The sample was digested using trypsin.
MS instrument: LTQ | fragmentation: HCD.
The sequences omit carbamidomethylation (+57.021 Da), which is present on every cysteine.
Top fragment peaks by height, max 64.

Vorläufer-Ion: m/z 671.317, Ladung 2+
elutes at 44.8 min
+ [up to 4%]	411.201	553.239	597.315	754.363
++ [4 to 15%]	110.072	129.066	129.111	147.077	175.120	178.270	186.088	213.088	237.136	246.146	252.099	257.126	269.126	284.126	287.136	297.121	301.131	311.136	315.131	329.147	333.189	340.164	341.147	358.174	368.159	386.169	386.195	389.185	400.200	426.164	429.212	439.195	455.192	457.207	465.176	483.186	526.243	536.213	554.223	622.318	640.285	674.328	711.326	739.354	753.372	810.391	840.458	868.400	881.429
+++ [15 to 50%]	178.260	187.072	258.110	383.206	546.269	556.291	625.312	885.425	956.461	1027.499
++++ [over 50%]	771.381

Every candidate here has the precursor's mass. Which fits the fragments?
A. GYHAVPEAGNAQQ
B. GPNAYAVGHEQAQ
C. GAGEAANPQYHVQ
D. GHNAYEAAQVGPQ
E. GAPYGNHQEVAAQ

C = GAGEAANPQYHVQ.

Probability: 99%
Peaks accounted for:
110.072	imm(H)
129.066	b2
147.077	y1
186.088	b3
187.072	int. GE
237.136	int. HV
246.146	y2
257.126	int. AAN
258.110	int. AGE
287.136	a4
297.121	b4-H2O
301.131	int. YH
315.131	b4
329.147	int. AGEA
340.164	int. NPQ
358.174	a5
368.159	b5-H2O
383.206	y3
386.169	b5
386.195	y6²⁺
389.185	int. PQY
400.200	int. YHV
411.201	int. ANPQ
429.212	a6
439.195	b6-H2O
457.207	b6
526.243	int. PQYH
546.269	y4
553.239	b7-H2O
554.223	b7-NH3
625.312	int. PQYHV
674.328	y5
771.381	y6
868.400	y7-NH3
885.425	y7
956.461	y8
1027.499	y9